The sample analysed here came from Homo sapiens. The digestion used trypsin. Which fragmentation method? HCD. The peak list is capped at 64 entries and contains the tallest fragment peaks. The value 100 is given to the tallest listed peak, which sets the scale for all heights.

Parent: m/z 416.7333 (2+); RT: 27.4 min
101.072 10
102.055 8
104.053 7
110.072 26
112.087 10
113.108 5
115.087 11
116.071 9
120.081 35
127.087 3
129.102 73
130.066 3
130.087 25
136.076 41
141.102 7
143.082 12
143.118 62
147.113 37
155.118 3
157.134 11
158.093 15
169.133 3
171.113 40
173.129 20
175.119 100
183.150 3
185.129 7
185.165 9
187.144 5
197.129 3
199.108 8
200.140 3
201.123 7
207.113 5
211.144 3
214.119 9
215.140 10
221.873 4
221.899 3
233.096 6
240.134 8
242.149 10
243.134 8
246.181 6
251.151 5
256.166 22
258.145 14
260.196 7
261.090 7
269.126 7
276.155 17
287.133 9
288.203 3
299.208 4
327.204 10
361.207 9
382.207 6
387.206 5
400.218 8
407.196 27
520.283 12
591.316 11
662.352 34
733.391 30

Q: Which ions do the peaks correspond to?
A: [(102.06, "E immonium"), (104.05, "M immonium"), (129.10, "y1-H2O"), (130.09, "y1-NH3"), (143.12, "a2"), (147.11, "y1"), (171.11, "b2"), (214.12, "internal-AAA"), (242.15, "b3"), (256.17, "internal-AAL"), (258.15, "y2-H2O"), (276.16, "y2"), (327.20, "internal-AAAL"), (387.21, "internal-AALM"), (407.20, "y3"), (520.28, "y4"), (591.32, "y5"), (662.35, "y6"), (733.39, "y7")]

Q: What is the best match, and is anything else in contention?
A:
1. VAAALMEK | very high, 99%

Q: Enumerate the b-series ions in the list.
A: b2 and b3.